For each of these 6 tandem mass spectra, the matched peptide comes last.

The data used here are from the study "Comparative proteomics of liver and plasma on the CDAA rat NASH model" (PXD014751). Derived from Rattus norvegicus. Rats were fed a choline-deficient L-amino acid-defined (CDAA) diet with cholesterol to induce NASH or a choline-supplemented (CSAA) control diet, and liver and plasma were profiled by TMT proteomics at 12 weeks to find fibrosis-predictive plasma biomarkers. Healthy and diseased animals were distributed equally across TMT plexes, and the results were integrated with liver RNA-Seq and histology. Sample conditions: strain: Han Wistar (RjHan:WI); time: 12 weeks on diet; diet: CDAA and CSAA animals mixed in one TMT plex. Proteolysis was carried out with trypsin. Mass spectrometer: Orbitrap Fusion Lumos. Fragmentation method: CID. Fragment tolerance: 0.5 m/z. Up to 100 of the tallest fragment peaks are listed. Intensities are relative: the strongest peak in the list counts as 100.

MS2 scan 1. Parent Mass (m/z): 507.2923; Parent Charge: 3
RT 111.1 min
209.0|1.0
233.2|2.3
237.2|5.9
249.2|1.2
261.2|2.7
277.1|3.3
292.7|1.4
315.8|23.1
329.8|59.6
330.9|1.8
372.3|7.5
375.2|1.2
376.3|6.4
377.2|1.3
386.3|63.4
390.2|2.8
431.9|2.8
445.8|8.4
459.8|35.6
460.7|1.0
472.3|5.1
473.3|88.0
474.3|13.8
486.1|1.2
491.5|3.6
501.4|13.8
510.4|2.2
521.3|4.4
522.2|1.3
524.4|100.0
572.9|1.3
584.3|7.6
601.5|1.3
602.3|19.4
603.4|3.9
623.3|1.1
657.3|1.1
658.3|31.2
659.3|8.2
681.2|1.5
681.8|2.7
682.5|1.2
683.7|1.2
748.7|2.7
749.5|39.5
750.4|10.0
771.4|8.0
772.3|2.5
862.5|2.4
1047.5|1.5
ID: (tmt)-QYHIFEPK(tmt) 99%
Modifications: a TMT 6/10/11-plex tag on the N-terminus and a TMT 6/10/11-plex tag on K8 | Error: -3.3 ppm | Cleavages seen: 6 of 7
Fragment matches: b_6++ at 524.4 | y_2+ at 473.3 | b_4++ at 386.3 | b_3++ at 329.8 | y_4+ at 749.5 | b_5++ at 459.8 | b_3+ at 658.3 | y_3+ at 602.3 | y_2+ isotope at 474.3 | precursor-H2O+++ at 501.4 | y_4+ isotope at 750.4 | b_3+ isotope at 659.3 | b_4+ at 771.4 | y_3-H2O+ at 584.3 | y_1+ at 376.3 | y_2++ at 237.2 | b_2+ at 521.3 | y_3+ isotope at 603.4 | y_6-H2O++ at 491.5 | y_5++ at 431.9 | b_2++ at 261.2 | b_4+ isotope at 772.3 | y_5+ at 862.5 | b_6+ at 1047.5 | b_2+ isotope at 522.2 | y_1+ isotope at 377.2

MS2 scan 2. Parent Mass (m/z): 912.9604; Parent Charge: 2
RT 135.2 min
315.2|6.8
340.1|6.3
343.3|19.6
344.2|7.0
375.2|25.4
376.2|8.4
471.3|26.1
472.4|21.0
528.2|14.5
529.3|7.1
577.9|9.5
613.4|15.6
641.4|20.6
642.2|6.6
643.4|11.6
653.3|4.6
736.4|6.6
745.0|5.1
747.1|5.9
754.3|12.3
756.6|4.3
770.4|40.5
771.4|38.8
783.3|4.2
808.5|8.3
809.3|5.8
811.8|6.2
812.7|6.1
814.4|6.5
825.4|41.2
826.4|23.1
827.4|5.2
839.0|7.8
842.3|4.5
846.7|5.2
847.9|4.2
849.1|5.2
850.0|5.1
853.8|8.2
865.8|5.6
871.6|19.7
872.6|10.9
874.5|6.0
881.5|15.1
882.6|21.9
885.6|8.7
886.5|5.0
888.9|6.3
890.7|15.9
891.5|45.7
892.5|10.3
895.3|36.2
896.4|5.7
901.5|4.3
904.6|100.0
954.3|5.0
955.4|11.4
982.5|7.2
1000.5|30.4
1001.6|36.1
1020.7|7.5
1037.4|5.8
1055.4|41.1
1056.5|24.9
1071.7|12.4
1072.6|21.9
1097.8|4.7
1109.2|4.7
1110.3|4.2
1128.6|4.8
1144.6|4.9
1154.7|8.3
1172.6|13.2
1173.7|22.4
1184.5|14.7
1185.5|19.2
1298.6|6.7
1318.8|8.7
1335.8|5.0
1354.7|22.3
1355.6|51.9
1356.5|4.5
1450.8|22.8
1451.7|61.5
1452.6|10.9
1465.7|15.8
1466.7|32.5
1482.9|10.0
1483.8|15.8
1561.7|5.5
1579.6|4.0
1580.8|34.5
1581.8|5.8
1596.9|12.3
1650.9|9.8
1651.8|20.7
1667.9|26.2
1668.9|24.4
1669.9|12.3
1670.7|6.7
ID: (tmt)-LQGLETEATYDEAR 99%
Modifications: a TMT 6/10/11-plex tag on the N-terminus | Error: -2.3 ppm | Cleavages seen: 12 of 13 | Organism: Rattus norvegicus
Fragment matches: y_7+ at 825.4 | y_9+ at 1055.4 | b_5+ at 770.4 | b_7+ at 1000.5 | b_2+ at 471.3 | y_3+ at 375.2 | y_9+ isotope at 1056.5 | y_7+ isotope at 826.4 | b_11+ at 1450.8 | y_12+ at 1354.7 | b_4+ at 641.4 | b_6+ at 871.6 | b_1+ at 343.3 | y_13-NH3+ at 1465.7 | a_4+ at 613.4 | y_10+ at 1184.5 | y_9++ or b_3+ at 528.2 | b_9+ at 1172.6 | b_8+ at 1071.7 | y_6+ at 754.3 | b_6+ isotope at 872.6 | b_13+ at 1650.9 | y_3+ isotope at 376.2 | b_9-H2O+ at 1154.7 | b_7-H2O+ at 982.5 | a_1+ at 315.2 | y_6-H2O+ at 736.4 | y_9-H2O+ at 1037.4 | b_12-H2O+ at 1561.7 | b_10+ at 1335.8 | y_8+ at 954.3 | y_5+ at 653.3 | b_12+ at 1579.6

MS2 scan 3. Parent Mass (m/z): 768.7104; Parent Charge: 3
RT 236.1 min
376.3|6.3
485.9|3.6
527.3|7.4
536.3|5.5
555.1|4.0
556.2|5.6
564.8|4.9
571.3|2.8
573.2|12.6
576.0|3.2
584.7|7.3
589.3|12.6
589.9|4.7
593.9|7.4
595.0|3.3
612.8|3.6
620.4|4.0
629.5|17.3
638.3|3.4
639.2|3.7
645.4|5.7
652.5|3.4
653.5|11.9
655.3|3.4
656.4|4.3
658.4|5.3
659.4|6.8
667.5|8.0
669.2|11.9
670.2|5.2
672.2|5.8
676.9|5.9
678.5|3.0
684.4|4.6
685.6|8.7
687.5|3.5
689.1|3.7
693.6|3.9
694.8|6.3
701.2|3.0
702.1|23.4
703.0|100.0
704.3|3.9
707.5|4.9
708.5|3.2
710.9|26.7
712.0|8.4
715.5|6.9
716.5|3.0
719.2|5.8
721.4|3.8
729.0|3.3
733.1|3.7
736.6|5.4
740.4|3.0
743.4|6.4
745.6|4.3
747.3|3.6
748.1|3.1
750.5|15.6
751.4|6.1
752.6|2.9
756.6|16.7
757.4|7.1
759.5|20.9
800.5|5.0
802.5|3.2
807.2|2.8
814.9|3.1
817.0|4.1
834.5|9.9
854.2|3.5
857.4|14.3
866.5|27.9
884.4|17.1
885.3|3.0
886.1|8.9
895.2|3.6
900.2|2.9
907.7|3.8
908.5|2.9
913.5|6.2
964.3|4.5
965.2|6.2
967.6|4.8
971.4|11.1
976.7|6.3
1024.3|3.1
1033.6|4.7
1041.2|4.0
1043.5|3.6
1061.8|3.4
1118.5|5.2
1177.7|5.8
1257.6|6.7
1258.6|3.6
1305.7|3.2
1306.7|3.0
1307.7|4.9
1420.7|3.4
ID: (tmt)-ALIESGLGTDFSPDVGYNGY 90%
Modifications: a TMT 6/10/11-plex tag on the N-terminus | Error: -2.9 ppm | Cleavages seen: 11 of 19 | Organism: Rattus norvegicus
Fragment matches: b_15++ at 866.5 | b_12++ at 710.9 | b_12-H2O++ at 702.1 | b_13++ at 759.5 | y_8+ at 884.4 | b_13-H2O++ at 750.5 | b_15-H2O++ at 857.4 | y_5+ at 573.2 | y_9+ at 971.4 | b_16-H2O++ at 886.1 | b_3+ at 527.3 | b_5+ at 743.4 | b_7+ at 913.5 | y_6+ at 672.2 | y_10+ at 1118.5 | b_6+ at 800.5 | b_4+ at 656.4 | b_12+ at 1420.7 | y_8+ isotope at 885.3

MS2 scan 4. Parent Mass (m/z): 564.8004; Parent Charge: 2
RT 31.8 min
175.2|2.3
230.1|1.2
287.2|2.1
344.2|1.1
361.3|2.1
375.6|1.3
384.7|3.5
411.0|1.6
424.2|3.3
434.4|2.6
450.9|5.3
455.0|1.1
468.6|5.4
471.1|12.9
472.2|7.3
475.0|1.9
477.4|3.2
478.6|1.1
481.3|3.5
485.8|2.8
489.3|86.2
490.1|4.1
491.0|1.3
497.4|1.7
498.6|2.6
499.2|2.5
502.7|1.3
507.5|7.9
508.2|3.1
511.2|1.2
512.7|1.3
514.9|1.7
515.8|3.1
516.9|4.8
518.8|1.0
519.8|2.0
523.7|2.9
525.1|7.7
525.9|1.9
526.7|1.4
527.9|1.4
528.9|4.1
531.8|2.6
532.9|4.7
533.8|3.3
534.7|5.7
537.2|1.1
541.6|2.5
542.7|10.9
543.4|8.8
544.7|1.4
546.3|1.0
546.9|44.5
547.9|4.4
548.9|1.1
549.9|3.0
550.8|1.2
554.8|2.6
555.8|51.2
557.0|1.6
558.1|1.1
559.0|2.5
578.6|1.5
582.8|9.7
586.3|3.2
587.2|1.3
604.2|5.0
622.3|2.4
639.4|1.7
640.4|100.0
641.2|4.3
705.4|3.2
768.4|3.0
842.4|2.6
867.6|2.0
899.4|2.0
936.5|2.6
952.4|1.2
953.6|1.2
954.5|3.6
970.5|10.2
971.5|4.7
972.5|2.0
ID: (tmt)-GHTN(deam)QVSR 99%
Modifications: a TMT 6/10/11-plex tag on the N-terminus and deamidation on N4 | Error: -2.1 ppm | Cleavages seen: 7 of 7 | Organism: Rattus norvegicus
Fragment matches: b_4+ at 640.4 | y_4+ at 489.3 | precursor-H2O++ at 555.8 | y_4-H2O+ at 471.1 | y_5+ at 604.2 | b_4+ isotope at 641.2 | b_7+ at 954.5 | b_2+ at 424.2 | y_6+ at 705.4 | y_5-H2O+ at 586.3 | b_5+ at 768.4 | y_7+ at 842.4 | b_7-H2O+ at 936.5 | b_4-H2O+ at 622.3 | y_1+ at 175.2 | y_3+ at 361.3 | b_1+ at 287.2 | b_6+ at 867.6 | y_5-H2O+ isotope at 587.2

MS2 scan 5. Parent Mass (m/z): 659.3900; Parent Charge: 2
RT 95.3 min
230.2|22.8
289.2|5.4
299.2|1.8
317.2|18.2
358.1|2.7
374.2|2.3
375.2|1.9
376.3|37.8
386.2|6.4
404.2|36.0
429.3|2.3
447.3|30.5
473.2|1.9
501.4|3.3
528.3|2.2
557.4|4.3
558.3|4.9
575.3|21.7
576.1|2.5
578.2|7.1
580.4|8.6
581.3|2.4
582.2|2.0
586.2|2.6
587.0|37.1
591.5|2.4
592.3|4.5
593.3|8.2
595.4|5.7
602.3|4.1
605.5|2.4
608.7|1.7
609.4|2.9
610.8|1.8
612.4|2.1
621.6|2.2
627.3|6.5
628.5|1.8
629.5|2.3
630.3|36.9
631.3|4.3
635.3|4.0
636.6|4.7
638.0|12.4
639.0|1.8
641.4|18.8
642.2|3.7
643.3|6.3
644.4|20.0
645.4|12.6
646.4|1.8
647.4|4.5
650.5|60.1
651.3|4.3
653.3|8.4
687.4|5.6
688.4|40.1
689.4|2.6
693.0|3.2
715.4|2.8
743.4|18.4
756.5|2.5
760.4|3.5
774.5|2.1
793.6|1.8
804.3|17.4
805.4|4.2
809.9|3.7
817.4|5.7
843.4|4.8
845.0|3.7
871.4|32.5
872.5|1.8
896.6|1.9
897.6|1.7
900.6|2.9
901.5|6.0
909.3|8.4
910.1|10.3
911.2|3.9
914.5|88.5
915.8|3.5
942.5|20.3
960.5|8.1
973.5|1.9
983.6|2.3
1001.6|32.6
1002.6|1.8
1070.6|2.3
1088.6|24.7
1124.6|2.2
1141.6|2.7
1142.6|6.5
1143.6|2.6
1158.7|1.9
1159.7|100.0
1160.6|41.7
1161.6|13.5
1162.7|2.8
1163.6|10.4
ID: (tmt)-SSPELQAK(tmt) 99%
Modifications: a TMT 6/10/11-plex tag on the N-terminus and a TMT 6/10/11-plex tag on K8 | Error: -3.9 ppm | Cleavages seen: 7 of 7 | Organism: Rattus norvegicus
Fragment matches: y_6+ at 914.5 | precursor-H2O++ at 650.5 | y_4+ at 688.4 | y_1+ or a_2+ at 376.3 | b_4+ at 630.3 | b_2+ at 404.2 | y_7+ at 1001.6 | b_6+ at 871.4 | y_2+ at 447.3 | y_3+ at 575.3 | b_7+ at 942.5 | b_5+ at 743.4 | b_1+ at 317.2 | b_2-H2O+ at 386.2 | y_5+ at 817.4 | a_1+ at 289.2 | y_3-NH3+ at 558.3 | a_6+ at 843.4 | y_3-H2O+ at 557.4 | b_4+ isotope at 631.3 | a_4+ at 602.3 | a_5+ at 715.4 | y_4+ isotope at 689.4 | y_7-H2O+ at 983.6 | y_2-H2O+ at 429.3 | b_4-H2O+ at 612.4 | a_3+ at 473.2 | y_7+ isotope at 1002.6 | b_6+ isotope at 872.5

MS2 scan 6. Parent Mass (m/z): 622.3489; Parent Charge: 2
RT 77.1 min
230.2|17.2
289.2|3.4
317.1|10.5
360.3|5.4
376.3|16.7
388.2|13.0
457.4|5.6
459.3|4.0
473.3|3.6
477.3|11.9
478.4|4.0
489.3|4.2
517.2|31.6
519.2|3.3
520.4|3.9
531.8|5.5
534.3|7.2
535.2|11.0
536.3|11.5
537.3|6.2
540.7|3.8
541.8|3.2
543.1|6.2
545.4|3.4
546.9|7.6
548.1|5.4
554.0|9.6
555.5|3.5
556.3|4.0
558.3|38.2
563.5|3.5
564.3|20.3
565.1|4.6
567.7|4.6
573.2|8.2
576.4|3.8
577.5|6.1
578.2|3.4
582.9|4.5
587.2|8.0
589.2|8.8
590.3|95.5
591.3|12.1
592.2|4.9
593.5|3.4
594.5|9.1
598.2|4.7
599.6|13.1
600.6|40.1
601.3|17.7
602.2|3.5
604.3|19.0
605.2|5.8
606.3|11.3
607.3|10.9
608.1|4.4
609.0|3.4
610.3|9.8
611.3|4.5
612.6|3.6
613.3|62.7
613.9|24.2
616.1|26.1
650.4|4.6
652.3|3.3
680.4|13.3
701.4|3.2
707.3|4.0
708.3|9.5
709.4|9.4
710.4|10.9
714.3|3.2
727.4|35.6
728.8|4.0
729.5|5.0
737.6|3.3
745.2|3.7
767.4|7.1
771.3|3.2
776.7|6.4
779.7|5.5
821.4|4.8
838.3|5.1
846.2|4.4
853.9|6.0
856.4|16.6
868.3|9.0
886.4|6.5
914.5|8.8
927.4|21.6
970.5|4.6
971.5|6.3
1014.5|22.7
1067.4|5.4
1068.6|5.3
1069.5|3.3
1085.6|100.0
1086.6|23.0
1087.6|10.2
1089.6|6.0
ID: (tmt)-SAEYSTK(tmt) 99%
Modifications: a TMT 6/10/11-plex tag on the N-terminus and a TMT 6/10/11-plex tag on K7 | Error: -2.3 ppm | Cleavages seen: 6 of 6
Fragment matches: precursor-H2O++ at 613.3 | y_4+ at 727.4 | b_3+ at 517.2 | y_6+ at 927.4 | y_3+ at 564.3 | y_1+ at 376.3 | y_5+ at 856.4 | b_4+ at 680.4 | b_2+ at 388.2 | y_2+ at 477.3 | y_4-NH3+ at 710.4 | b_1+ at 317.1 | b_6+ at 868.3 | b_5+ at 767.4 | a_2+ at 360.3 | y_3+ isotope at 565.1 | a_3+ at 489.3 | y_2-H2O+ at 459.3 | y_2+ isotope at 478.4 | a_1+ at 289.2 | a_4+ at 652.3